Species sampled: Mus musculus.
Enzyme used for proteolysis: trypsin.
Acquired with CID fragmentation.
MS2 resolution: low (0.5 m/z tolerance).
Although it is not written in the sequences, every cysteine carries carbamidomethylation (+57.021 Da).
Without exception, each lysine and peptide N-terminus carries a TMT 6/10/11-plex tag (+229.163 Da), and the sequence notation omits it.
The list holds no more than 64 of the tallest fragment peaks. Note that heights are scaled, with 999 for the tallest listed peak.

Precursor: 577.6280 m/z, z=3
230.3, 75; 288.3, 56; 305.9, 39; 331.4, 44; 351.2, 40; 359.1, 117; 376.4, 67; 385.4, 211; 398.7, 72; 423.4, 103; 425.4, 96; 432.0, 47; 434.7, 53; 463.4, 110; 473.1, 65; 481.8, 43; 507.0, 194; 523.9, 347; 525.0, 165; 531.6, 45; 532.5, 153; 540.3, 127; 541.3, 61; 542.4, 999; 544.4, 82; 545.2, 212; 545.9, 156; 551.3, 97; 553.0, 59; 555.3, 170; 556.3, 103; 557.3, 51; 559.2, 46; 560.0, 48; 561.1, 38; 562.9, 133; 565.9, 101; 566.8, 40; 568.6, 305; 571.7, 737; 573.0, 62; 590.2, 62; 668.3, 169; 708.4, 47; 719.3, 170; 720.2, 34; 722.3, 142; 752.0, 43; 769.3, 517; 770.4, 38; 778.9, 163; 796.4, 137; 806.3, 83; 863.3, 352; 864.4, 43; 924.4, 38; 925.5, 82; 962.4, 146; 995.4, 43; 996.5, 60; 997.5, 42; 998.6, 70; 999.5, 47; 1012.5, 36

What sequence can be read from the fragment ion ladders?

The 3+ precursor ion, m/z 577.6280, has neutral mass 1729.862 Da.

y series from the C-terminal end, starting value H2O + H+ (19.018):
y2 288.3: +269.3 = possibly L/I + R (order not shown)
y3 425.4: +137.1 = H
y4 540.3: +114.9 = D
y5 668.3: +128.0 = Q
y6 769.3: +101.0 = T
y(n) 925.5: +156.2 = possibly R, or G + V (order not shown)
y(n) 1012.5: +87.0 = S
What remains between the final y ion and the whole peptide (MH+)? 718.4 = a gap, not read here

b series, reading in from the N-terminus, initial value a proton (1.007):
b(n) 590.2: +589.2 = a gap, not read here
b(n) 719.3: +129.1 = E
b(n) 806.3: +87.0 = S
b(n) 863.3: +57.0 = G
b(n) 962.4: +99.1 = V

That gives [589.2 Da]ESGVTQDH[269.3 Da]; these steps do not settle the rest.

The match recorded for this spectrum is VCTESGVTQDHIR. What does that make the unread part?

589.2 = (+229.16)-VC(+57.02)T (calculated 589.310)
269.3 = IR (calculated 269.185)
The peptide's calculated mass is 1729.862 Da.

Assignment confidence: 0.99
Labelled peaks:
| m/z | ion |
|---|---|
| 288.3 | y_2 |
| 425.4 | y_3 |
| 540.3 | y_4 |
| 668.3 | y_5 |
| 769.3 | y_6 |
| 385.4 | y_6(2+) |
| 434.7 | y_7(2+) |
| 925.5 | y_8 |
| 463.4 | y_8(2+) |
| 1012.5 | y_9 |
| 507.0 | y_9(2+) |
| 590.2 | b_3 |
| 719.3 | b_4 |
| 806.3 | b_5 |
| 863.3 | b_6 |
| 962.4 | b_7 |
| 481.8 | b_7(2+) |
| 532.5 | b_8(2+) |
| 722.3 | b_11(2+) |
| 778.9 | b_12(2+) |
| 995.4 | y_9-NH3 |
| 423.4 | b_6-H2O(2+) |
| 541.3 | y_4 M+1 |
| 720.2 | b_4 M+1 |
| 770.4 | y_6 M+1 |
| 864.4 | b_6 M+1 |